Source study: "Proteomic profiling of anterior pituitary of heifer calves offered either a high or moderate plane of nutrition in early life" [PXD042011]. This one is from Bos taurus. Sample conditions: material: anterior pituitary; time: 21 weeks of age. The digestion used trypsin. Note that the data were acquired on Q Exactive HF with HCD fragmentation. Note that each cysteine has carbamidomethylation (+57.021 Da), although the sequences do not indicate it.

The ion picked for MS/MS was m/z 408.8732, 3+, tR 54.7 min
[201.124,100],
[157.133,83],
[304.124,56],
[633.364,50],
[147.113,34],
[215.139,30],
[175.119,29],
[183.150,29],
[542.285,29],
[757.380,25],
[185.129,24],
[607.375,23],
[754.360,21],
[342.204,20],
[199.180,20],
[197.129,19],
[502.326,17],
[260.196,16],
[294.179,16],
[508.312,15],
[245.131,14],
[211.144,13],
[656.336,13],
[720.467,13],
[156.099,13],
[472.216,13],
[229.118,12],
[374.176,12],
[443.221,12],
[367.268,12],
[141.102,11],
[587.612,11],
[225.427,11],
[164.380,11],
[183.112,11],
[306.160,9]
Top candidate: DLELPDVHMR, high, 99%
Theoretical neutral mass: 1223.5969 Da | Explained intensity: 25% | Bonds covered: 6 of 9 | From protein: Polyhomeotic homolog 2 (PHC2, E1BFG7) | Taxon: Bos taurus | Order not shown by the fragments: D1-L2, E3-L4, P5-D6
Ions assigned:
| m/z | ion |
|---|---|
| 175.119 | y1 |
| 306.160 | y2 |
| 443.221 | y3 |
| 542.285 | y4 |
| 754.360 | y6 |
| 229.118 | b2 |
| 201.124 | a2 |